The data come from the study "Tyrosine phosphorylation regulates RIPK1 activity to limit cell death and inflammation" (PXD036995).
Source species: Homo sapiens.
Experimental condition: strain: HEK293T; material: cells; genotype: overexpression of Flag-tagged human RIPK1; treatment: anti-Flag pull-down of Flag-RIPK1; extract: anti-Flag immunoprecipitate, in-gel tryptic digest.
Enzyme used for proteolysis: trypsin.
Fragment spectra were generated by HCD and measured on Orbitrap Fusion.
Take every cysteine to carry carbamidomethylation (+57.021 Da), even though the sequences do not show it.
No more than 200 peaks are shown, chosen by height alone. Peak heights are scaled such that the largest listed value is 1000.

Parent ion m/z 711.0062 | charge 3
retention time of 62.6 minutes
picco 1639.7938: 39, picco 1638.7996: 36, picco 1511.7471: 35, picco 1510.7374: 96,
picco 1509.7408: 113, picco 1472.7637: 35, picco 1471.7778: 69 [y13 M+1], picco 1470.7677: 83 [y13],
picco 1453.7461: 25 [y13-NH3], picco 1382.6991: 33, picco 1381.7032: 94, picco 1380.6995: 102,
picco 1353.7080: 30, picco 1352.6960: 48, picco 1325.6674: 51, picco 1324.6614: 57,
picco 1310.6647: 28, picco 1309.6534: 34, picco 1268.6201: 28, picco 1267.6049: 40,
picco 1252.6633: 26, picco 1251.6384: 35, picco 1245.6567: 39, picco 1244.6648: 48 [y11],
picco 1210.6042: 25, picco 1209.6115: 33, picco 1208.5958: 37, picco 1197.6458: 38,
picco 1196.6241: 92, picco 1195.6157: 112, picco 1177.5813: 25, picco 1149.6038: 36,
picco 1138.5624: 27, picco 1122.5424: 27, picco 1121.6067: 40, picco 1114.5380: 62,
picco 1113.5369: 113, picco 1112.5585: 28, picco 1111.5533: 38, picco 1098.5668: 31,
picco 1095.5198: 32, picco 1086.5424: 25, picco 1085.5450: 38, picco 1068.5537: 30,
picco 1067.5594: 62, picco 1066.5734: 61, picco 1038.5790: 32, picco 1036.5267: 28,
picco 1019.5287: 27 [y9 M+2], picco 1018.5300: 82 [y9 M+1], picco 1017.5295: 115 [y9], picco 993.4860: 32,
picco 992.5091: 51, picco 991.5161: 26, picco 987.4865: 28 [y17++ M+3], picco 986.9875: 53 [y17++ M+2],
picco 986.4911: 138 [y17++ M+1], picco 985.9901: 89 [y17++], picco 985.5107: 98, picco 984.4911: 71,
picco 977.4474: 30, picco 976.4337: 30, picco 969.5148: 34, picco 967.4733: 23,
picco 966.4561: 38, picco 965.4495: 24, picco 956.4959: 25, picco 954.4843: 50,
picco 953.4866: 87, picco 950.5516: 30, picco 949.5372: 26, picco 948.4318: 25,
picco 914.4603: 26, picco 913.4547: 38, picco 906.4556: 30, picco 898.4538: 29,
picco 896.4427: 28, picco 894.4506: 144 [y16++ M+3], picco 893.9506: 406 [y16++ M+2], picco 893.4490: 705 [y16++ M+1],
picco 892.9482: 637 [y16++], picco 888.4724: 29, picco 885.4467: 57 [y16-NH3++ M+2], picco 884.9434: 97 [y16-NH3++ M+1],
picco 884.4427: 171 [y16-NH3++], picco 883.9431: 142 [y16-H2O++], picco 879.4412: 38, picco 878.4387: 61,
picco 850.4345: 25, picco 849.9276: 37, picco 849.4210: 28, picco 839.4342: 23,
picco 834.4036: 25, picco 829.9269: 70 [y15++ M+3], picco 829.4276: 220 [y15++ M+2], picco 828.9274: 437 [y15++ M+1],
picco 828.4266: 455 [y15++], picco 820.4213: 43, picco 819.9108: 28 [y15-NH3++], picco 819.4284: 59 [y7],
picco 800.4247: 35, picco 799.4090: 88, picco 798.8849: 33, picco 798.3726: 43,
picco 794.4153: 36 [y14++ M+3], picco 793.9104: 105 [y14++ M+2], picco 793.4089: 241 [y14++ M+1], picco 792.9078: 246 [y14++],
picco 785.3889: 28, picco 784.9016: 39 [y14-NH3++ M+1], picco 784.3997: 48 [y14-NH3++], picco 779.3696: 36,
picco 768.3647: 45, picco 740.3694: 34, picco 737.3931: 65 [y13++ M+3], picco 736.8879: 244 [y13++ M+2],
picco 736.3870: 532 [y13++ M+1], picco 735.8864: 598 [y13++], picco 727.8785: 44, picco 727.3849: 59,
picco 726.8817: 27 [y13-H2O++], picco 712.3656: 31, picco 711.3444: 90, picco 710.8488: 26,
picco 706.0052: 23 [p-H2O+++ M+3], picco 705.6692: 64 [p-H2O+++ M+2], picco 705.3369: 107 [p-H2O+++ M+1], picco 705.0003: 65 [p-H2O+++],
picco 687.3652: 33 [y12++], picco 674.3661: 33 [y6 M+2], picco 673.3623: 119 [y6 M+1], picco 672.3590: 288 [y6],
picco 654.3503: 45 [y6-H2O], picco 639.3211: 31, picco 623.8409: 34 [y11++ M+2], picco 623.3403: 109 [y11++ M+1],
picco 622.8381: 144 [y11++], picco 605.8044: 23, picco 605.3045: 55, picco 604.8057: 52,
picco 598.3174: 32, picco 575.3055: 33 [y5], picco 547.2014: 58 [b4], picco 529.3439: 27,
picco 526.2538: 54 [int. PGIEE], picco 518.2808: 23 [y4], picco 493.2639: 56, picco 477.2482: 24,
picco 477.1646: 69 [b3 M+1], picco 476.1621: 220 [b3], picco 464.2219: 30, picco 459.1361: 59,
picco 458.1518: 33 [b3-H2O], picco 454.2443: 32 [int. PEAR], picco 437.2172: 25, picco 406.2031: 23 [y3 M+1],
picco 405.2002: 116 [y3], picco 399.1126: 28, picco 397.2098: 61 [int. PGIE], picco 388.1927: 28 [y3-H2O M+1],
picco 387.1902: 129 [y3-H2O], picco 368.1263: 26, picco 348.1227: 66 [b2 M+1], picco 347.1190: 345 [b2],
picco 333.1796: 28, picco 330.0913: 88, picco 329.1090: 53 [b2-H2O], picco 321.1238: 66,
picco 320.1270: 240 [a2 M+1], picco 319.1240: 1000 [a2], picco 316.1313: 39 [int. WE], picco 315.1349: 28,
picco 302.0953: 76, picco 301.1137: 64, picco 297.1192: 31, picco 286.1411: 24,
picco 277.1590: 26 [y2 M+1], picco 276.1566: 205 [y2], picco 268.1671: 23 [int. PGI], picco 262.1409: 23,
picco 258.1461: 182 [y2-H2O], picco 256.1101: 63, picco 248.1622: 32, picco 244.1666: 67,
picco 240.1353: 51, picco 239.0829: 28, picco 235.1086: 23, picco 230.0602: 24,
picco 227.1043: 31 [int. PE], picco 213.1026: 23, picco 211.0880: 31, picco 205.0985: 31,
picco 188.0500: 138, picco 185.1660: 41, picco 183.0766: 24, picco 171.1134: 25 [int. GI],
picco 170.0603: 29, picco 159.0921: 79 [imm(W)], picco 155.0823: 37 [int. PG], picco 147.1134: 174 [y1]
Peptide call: CWEANPEARPTFPGIEEK
Match probability: 99%
PTMs: only the fixed ones | Theoretical neutral mass: 2129.9840 Da | Mass error: +6.0 ppm | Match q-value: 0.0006 | Source protein: Receptor-interacting serine/threonine-protein kinase 1 (RIPK1, Q13546) | Location: 267-284 | Organism: Homo sapiens | Measured neutral mass: 2129.997 Da | Residues whose order the peaks leave open: A8-R9, P10-T11